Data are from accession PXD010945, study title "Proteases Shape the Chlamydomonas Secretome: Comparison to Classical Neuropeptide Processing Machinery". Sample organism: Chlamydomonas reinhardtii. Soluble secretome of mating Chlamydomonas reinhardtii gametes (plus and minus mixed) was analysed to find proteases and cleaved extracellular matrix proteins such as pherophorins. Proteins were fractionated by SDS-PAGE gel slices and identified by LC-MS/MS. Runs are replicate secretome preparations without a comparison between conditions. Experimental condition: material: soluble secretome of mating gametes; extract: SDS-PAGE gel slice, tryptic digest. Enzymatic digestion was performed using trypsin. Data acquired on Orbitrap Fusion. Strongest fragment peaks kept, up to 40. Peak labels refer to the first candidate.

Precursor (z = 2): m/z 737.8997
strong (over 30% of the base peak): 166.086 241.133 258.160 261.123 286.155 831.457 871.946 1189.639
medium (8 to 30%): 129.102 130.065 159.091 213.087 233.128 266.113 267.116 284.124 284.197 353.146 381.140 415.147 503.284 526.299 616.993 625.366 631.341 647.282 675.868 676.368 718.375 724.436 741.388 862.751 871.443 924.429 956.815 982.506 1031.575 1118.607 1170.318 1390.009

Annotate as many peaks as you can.
129.102 [y1-H2O], 159.091 [W immonium], 258.160 [a2], 286.155 [b2], 503.284 [y4], 631.341 [y6], 718.375 [y7], 831.457 [y8], 1031.575 [y10], 1118.607 [y11], 1189.639 [y12]

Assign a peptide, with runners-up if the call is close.
WVASSLLSGADQIK [near certain]
Probable second peptide in the scan: EGPDAPYMPDSDVIVVHLEK [z=3] - 284.124 [b3], 526.299 [y4], 625.366 [y5], 724.436 [y6]